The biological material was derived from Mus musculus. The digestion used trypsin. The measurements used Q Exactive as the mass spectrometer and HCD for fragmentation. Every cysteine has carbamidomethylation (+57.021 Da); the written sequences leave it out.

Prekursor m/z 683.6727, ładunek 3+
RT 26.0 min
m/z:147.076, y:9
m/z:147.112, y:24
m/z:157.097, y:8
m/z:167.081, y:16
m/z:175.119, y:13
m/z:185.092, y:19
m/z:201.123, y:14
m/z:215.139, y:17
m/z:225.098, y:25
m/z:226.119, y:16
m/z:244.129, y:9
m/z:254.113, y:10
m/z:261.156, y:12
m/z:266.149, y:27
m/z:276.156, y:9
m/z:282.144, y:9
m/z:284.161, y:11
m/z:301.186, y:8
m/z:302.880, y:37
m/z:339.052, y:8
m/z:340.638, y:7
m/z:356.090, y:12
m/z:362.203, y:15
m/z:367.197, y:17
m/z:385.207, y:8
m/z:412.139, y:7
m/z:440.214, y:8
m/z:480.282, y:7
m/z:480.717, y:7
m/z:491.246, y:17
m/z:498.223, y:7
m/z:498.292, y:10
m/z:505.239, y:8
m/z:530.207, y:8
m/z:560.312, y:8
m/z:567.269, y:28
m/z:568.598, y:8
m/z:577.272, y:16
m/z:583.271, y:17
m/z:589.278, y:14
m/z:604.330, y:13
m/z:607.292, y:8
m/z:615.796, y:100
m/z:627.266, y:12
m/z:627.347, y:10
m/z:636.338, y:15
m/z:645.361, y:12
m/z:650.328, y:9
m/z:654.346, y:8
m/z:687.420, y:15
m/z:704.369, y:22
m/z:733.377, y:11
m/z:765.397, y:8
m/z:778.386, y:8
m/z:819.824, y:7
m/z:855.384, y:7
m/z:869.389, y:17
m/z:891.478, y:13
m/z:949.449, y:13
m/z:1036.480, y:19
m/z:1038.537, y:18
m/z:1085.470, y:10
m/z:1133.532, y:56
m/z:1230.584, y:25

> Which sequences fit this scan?
SSPSVTLFPPSSEELETNK (firm, 99%)

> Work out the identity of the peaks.
* 147.076 = a(2)
* 147.112 = y(1)
* 157.097 = internal SP-CO
* 167.081 = internal SP-H2O
* 185.092 = internal SP
* 201.123 = internal VT
* 215.139 = internal TL
* 244.129 = a(3)
* 254.113 = b(3)-H2O
* 261.156 = y(2)
* 266.149 = internal PSV-H2O
* 282.144 = internal PPS
* 284.161 = internal PSV
* 362.203 = y(3)
* 385.207 = internal PSVT
* 440.214 = b(5)-H2O
* 491.246 = y(4)
* 498.223 = internal PPSSE
* 498.292 = internal PSVTL
* 530.207 = internal PSSEE
* 567.269 = y(10)++
* 604.330 = y(5)
* 615.796 = y(11)++
* 627.266 = internal PPSSEE
* 645.361 = internal PSVTLF
* 654.346 = b(7)-H2O
* 733.377 = y(6)
* 949.449 = y(8)
* 1036.480 = y(9)
* 1133.532 = y(10)
* 1230.584 = y(11)

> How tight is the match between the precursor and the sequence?
From the calculated m/z, 683.6723, an error of +0.6 ppm follows.

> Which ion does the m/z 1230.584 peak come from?
The peak at m/z 1230.584 belongs to y(11), i.e. the last 11 residues (PPSSEELETNK), charge 1+.

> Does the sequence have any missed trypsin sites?
No.